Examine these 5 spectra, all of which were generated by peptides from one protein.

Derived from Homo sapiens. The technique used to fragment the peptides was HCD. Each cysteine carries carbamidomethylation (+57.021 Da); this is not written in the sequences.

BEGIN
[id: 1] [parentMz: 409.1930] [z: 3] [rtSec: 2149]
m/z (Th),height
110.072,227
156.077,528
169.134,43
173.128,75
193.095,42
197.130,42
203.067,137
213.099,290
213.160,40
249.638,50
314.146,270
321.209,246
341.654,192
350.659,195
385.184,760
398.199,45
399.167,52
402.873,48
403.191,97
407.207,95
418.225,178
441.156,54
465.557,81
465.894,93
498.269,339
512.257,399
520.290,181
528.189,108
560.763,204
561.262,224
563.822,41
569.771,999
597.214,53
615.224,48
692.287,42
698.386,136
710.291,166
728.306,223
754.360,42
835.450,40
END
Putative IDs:
* SN[+0.9840]GMHSLIATGH (almost certain, 99%)
Peak annotations:
- y(1), 156.08
- y(2), 213.10
- y(3), 314.15
- y(4), 385.18
- y(4)^2, 193.10
- y(5), 498.27
- y(5)^2, 249.64
- y(7), 698.39
- y(8), 835.45
- y(8)^2, 418.23
- y(10)^2, 512.26
- y(11)^2, 569.77
- b(2), 203.07
- b(5), 528.19
- b(6), 615.22
- b(7), 728.31
- y(11)-H2O^2, 560.76
- y(11)-NH3^2, 561.26
- b(6)-H2O, 597.21
- b(7)-H2O, 710.29
- precursor-H2O^3, 403.19
- int N[+0.9840]GMH, 441.16
- imm(H), 110.07

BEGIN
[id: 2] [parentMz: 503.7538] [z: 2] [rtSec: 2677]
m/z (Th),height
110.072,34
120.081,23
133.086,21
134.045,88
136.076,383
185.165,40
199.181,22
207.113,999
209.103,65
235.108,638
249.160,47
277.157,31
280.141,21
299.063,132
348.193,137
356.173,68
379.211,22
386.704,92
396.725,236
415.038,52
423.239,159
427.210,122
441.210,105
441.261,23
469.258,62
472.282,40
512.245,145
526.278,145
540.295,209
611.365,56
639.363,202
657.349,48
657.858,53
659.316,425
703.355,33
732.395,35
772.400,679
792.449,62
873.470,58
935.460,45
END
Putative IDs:
* AYLFAHAVD (almost certain, 99%)
Peak annotations:
- y(1), 134.05
- y(4), 441.21
- y(5), 512.25
- y(6), 659.32
- y(7), 772.40
- y(7)^2, 386.70
- y(8), 935.46
- b(2), 235.11
- b(3), 348.19
- b(6), 703.36
- b(8), 873.47
- a(2), 207.11
- int AH, 209.10
- int YL-CO, 249.16
- int YL, 277.16
- int AHA, 280.14
- int FAH, 356.17
- int AHAV, 379.21
- int FAHA, 427.21
- int LFAH, 469.26
- imm(H), 110.07
- imm(F), 120.08
- imm(Y), 136.08

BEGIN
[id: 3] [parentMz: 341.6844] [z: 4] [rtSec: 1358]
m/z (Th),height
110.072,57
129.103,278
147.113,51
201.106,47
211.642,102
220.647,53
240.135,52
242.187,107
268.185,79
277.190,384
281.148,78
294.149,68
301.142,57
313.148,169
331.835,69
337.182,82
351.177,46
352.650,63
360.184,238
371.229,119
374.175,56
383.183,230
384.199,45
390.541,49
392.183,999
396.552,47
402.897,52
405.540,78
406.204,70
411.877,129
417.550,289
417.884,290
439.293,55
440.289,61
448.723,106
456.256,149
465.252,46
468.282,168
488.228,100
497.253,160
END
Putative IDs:
* IKEPLGTHGHM[+15.9949]K (almost certain, 99%)
Peak annotations:
- y(1), 147.11
- y(2), 294.15
- y(4), 488.23
- y(5)^2, 313.15
- y(7)^2, 392.18
- y(8)^2, 448.72
- y(9)^2, 497.25
- y(9)^3, 331.84
- y(11)^3, 417.55
- b(2), 242.19
- b(3), 371.23
- b(4), 468.28
- y(1)-H2O, 129.10
- y(5)-CH4SO^2, 281.15
- y(7)-CH4SO^2, 360.18
- y(7)-H2O^2, 383.18
- y(9)-CH4SO^2, 465.25
- a(4), 440.29
- precursor-H2O^4, 337.18
- imm(H), 110.07
- y(11)^3 13C, 417.88

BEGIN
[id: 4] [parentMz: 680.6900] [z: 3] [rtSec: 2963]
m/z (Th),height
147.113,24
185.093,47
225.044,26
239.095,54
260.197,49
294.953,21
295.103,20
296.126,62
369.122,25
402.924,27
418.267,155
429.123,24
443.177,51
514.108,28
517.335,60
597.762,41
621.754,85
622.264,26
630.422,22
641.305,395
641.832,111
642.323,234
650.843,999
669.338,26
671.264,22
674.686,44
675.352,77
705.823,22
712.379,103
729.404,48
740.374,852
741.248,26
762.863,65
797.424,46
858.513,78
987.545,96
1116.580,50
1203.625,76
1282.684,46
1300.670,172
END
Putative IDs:
* AHAVDFVPSEENNLVGTLK (highly likely, 90%)
Peak annotations:
- y(1), 147.11
- y(2), 260.20
- y(4), 418.27
- y(5), 517.34
- y(6), 630.42
- y(8), 858.51
- y(9), 987.55
- y(10), 1116.58
- y(11), 1203.63
- y(12), 1300.67
- y(12)^2, 650.84
- b(6), 641.31
- b(7), 740.37
- b(13)^2, 705.82
- y(12)-H2O, 1282.68
- y(12)-H2O^2, 641.83
- y(12)-NH3^2, 642.32
- a(7), 712.38
- precursor-H2O^3, 674.69
- int PS, 185.09
- int PSEE, 443.18
- int PSEENN, 671.26

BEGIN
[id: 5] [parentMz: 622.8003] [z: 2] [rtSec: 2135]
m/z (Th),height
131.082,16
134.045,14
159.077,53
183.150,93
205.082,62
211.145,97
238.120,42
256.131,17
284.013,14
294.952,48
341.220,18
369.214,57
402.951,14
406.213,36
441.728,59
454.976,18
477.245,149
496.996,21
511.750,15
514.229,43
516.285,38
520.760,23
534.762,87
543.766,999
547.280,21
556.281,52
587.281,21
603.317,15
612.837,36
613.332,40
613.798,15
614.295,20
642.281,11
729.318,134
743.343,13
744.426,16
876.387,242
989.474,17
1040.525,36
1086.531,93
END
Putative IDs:
* ASPLFSQHTAAD (almost certain, 99%)
Peak annotations:
- y(1), 134.05
- y(2), 205.08
- y(5), 514.23
- y(6), 642.28
- y(7), 729.32
- y(8), 876.39
- y(9), 989.47
- y(10), 1086.53
- y(10)^2, 543.77
- y(11)^2, 587.28
- b(2), 159.08
- b(3), 256.13
- b(4), 369.21
- b(5), 516.29
- b(6), 603.32
- b(10), 1040.53
- b(10)^2, 520.76
- b(11)^2, 556.28
- y(10)-H2O^2, 534.76
- b(3)-H2O, 238.12
- b(10)-H2O^2, 511.75
- b(11)-H2O^2, 547.28
- a(2), 131.08
- a(4), 341.22
- precursor-H2O^2, 613.80
- precursor-NH3^2, 614.30
- int PL-CO, 183.15
- int PL, 211.15

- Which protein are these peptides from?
  Pre-rRNA-processing protein TSR1 homolog (TSR1, Q2NL82).

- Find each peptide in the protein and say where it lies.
  AYLFAHAVD (251-259), AHAVDFVPSEENNLVGTLK (255-273), ASPLFSQHTAAD (625-636), SNGMHSLIATGH (672-683), IKEPLGTHGHMK (741-752).

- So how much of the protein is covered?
  7%, that is 59 of 804 residues.